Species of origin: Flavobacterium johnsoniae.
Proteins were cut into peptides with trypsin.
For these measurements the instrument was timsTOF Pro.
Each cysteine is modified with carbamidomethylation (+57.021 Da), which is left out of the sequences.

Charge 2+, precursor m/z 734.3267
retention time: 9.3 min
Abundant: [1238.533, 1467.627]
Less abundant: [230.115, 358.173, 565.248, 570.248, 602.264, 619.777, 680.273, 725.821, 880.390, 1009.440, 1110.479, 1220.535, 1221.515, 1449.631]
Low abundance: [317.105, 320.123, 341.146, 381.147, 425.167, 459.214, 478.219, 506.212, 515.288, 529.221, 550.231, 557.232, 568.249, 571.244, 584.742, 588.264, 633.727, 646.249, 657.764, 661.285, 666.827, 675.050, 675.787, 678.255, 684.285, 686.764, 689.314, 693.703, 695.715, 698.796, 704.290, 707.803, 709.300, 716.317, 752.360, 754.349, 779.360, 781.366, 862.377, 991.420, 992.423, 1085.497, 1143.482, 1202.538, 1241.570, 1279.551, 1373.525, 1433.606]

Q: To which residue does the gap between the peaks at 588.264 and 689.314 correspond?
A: The observed gap, 101.050, agrees with the residue mass of threonine (T), 101.048.

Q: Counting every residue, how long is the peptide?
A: Residues: 13.

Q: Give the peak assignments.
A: y4 478.219; y5 +S 565.248; y6 +D 680.273; y8 +TV 880.390; y9 +E 1009.440; y10 +T 1110.479; y11 +Q 1238.533; y11++ 619.777; b2 +TQ 230.115; b3 +Q 358.173; b4 +T 459.214; b5 +E 588.264; b6 +T 689.314; y8-H2O 862.377; y9-H2O 991.420; y9-NH3 992.423; y11-H2O 1220.535; y11-NH3 1221.515; b3-NH3 341.146; b5-H2O 570.248; b5-NH3 571.244; prec-NH3++ 725.821

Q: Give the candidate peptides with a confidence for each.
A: TQQTETVDSDSEK
Confidence: 0.99

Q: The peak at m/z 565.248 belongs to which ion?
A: m/z 565.248 is labelled y5, which refers to the last 5 residues (SDSEK), charge 1+.